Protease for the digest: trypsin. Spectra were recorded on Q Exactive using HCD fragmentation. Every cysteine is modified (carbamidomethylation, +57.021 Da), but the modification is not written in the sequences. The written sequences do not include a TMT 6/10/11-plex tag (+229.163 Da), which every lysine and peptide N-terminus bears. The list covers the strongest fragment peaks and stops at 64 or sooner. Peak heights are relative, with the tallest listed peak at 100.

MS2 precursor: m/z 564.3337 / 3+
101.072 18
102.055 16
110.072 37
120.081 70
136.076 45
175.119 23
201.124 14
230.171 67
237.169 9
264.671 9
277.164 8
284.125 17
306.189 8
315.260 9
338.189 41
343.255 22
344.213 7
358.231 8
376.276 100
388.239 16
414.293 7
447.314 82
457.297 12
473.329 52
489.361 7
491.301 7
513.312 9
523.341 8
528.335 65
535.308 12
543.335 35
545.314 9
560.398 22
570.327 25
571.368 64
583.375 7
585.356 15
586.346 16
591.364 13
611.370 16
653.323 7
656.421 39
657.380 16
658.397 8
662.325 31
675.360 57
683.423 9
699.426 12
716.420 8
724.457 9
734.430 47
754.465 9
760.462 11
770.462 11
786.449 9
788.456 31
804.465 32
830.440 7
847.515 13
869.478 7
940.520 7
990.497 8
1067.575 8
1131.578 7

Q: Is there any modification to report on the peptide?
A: Yes. On the peptide: oxidation on M4.

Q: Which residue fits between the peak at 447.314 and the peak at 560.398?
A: Subtraction gives 113.084, which matches the residue mass of leucine or isoleucine (L/I) (113.084).

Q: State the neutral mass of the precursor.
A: Mass (neutral) 1689.979 Da, computed as (m/z − 1.00728) × 3.

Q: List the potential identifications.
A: LGQM[Oxidation]LVEDIAK - almost certain

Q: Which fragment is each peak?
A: 101.072 imm(Q) | 102.055 imm(E) | 230.171 tag ion | 315.260 a1+ | 343.255 b1+ | 376.276 y1+ | 447.314 y2+ | 528.335 b3+ | 560.398 y3+ | 611.370 b4-CH4SO+ | 658.397 y4-NH3+ | 724.457 b5-CH4SO+ | 760.462 a5+ | 786.449 y5-H2O+ | 788.456 b5+ | 804.465 y5+

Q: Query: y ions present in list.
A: y1, y2, y3 and y5.

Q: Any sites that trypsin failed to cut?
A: It has none.